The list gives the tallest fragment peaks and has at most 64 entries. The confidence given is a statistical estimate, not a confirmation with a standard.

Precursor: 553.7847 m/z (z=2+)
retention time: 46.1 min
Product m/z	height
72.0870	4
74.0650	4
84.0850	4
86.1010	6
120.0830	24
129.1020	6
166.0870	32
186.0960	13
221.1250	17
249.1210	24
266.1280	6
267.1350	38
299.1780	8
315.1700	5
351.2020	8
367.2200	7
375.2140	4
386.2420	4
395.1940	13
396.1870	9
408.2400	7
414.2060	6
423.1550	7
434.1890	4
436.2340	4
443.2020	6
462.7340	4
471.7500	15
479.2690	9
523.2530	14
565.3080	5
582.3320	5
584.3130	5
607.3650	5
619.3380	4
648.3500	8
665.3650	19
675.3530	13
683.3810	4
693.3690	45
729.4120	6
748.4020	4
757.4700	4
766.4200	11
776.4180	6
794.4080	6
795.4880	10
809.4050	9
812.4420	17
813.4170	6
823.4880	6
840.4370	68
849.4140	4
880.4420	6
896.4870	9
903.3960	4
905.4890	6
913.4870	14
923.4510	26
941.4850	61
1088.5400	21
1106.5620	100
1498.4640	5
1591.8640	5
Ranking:
1. KEHQGIFTF | 0.99
Chemical formula: C52H75N13O14
Precursor mass error: -0.7 ppm
Explained intensity: 66%
Species: Homo sapiens
Precursor neutral mass: 1105.555 Da
Interpreted peaks:
| m/z | ion |
|---|---|
| 1106.56 | prec |
| 840.44 | b7 |
| 941.49 | b8 |
| 693.37 | b6 |
| 267.14 | y2 |
| 166.09 | y1 |
| 923.45 | b8-H2O |
| 249.12 | y2-H2O |
| 120.08 | immonium F |
| 665.37 | a6 |
| 812.44 | a7 |
| 913.49 | a8 |
| 523.25 | b4 |
| 675.35 | b6-H2O |
| 395.19 | b3 |
| 396.19 | y3-H2O |
| 367.22 | a3 |
| 266.13 | HQ internal |
| 414.21 | y3 |
| 584.31 | y5 |
| 462.73 | b8-NH3++ |
| 436.23 | HQGI internal |
| 849.41 | y7 |

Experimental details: Source species: Homo sapiens. Recorded for this sample: strain: LCL 721.220; material: B-lymphoblast cell line; genotype: HLA-B*44:05 W147A mutant with tapasin; extract: MHC class I immunoaffinity purified peptides, acid eluted; fraction: 4. The peptides under study were measured in the absence of a protease digestion step. Acquired on TripleTOF 5600.